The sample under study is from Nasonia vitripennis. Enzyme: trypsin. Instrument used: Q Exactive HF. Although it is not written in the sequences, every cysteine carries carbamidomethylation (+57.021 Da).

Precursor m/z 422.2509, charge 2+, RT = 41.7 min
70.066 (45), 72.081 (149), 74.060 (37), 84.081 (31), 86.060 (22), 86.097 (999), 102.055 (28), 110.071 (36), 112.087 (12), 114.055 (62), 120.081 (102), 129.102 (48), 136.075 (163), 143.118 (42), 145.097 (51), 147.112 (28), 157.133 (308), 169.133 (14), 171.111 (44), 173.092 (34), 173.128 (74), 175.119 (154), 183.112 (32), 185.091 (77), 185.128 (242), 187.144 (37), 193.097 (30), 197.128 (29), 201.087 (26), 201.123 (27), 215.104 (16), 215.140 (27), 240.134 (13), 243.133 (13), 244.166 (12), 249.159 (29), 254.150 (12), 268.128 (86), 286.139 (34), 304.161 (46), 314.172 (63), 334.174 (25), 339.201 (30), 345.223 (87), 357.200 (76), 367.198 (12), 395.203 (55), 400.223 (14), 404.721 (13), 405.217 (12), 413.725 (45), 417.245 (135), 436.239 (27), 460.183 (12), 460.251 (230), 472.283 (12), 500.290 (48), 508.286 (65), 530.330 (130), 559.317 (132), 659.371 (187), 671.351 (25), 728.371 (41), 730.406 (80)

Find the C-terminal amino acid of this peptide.
Arginine (R)

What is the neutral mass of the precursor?
A neutral mass of 842.487 Da follows from (m/z − 1.00728) × 2.

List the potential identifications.
LAEILER (99%)

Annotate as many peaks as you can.
m/z 86.10: L/I immonium
m/z 102.06: E immonium
m/z 112.09: R-NH3 immonium
m/z 157.13: a2+
m/z 173.09: AE-CO internal
m/z 175.12: y1+
m/z 185.13: b2+
m/z 201.09: AE internal
m/z 215.14: EI-CO internal
m/z 243.13: EI internal
m/z 304.16: y2+
m/z 314.17: b3+
m/z 400.22: y3-NH3+
m/z 417.25: y3+
m/z 530.33: y4+
m/z 659.37: y5+
m/z 730.41: y6+

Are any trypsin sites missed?
It has none.

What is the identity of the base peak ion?
The ion L/I immonium gives the peak at m/z 86.097; it corresponds to the immonium ion of leucine or isoleucine.

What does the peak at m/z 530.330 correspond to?
m/z 530.330 is y4+: the last 4 residues (ILER), charge 1+.

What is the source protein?
Alpha-1,4 glucan phosphorylase (100117812, A0A7M7H8P1), residues 546 to 552.